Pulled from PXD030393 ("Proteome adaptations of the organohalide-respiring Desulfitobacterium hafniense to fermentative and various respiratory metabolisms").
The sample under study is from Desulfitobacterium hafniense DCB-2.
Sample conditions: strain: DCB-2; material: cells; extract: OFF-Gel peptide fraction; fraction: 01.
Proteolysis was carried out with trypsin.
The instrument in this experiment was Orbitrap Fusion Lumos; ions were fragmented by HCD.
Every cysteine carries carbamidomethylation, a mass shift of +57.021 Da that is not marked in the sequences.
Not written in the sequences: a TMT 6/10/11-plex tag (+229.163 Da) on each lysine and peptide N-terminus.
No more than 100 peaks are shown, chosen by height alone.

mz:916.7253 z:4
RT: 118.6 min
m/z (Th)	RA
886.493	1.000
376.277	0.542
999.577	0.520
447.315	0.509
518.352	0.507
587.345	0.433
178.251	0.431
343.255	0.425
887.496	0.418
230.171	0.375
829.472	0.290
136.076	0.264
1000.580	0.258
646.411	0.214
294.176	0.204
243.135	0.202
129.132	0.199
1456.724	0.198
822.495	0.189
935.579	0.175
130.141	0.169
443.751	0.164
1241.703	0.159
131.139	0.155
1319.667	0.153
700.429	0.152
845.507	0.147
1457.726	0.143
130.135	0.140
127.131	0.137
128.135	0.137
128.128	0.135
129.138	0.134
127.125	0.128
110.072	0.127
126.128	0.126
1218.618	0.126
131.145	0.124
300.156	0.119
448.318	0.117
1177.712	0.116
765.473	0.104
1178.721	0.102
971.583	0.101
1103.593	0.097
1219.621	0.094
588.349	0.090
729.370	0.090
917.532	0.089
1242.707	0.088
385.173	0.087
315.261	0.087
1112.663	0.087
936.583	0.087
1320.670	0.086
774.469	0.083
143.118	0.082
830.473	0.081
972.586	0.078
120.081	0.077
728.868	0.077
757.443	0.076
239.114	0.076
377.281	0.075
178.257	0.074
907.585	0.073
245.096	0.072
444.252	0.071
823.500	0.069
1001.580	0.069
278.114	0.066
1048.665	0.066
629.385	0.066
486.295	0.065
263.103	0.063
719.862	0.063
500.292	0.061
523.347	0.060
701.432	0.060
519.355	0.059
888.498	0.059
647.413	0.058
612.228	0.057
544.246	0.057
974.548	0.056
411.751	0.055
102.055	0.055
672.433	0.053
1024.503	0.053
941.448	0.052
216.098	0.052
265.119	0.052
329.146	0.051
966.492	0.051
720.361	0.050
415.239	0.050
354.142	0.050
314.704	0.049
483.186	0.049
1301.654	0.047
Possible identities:
- LPM[Oxidation]LEGILEYGGVDFSQIHTDEEAQQAAK 0.99
Molecular formula: C156[13C]8H257N37[15N]2O53S | Calculated monoisotopic mass: 3662.8544 Da | Mass error: +4.8 ppm | Explained intensity: 88% | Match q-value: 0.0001 | From protein: Lysine--tRNA ligase (lysS, B8FZE8) | Location: 309-337 | Protein's organism: Desulfitobacterium hafniense | Order taken from the database: P2-M3, Y10-D14, F15-I18
Assignments: b(6) 886.493 | y(1) 376.277 | b(7) 999.577 | y(2) 447.315 | y(3) 518.352 | b(3) 587.345 | b(1) 343.255 | b(6) 13C 887.496 | intact tag 230.171 | b(5) 829.472 | imm(Y) 136.076 | b(7) 13C 1000.580 | y(4) 646.411 | internal LE 243.135 | reporter 129.132 | y(11) 1456.724 | b(6)-CH4SO 822.495 | b(7)-CH4SO 935.579 | reporter 130.141 | b(9) 1241.703 | reporter 131.139 | y(10) 1319.667 | b(4) 700.429 | y(6) 845.507 | y(11) 13C 1457.726 | reporter 130.135 | reporter 127.131 | reporter 128.135 | reporter 128.128 | reporter 129.138 | reporter 127.125 | imm(H) 110.072 | reporter 126.128 | y(9) 1218.618 | reporter 131.145 | internal LEG 300.156 | y(2) 13C 448.318 | b(9)-CH4SO 1177.712 | b(5)-CH4SO 765.473 | b(9)-CH4SO 13C 1178.721 | a(7) 971.583 | y(8) 1103.593 | y(9) 13C 1219.621 | b(3) 13C 588.349 | y(11)(2+) 13C 729.370 | b(9) 13C 1242.707 | a(1) 315.261 | b(8) 1112.663 | b(7)-CH4SO 13C 936.583 | y(10) 13C 1320.670 | y(5) 774.469 | b(5) 13C 830.473 | a(7) 13C 972.586 | imm(F) 120.081 | y(11)(2+) 728.868 | y(5)-NH3 757.443 | internal HT 239.114 | y(1) 13C 377.281 | internal PM[Oxidation] 245.096 | b(6)-CH4SO 13C 823.500 | b(7) 13C2 1001.580 | internal YGG 278.114 | b(8)-CH4SO 1048.665 | y(4)-NH3 629.385 | internal DF 263.103 | y(11)-H2O(2+) 719.862 | b(3)-CH4SO 523.347 | b(4) 13C 701.432 | y(3) 13C 519.355 | b(6) 13C2 888.498 | y(4) 13C 647.413 | internal PM[Oxidation]LEG 544.246 | y(7) 974.548 | imm(E) 102.055 | a(4) 672.433 | internal SQ 216.098 | internal EAQ 329.146 | y(15)(2+) 966.492 | y(11)-H2O(2+) 13C 720.361 | internal HTD 354.142 | internal HTDE 483.186 | y(10)-H2O 1301.654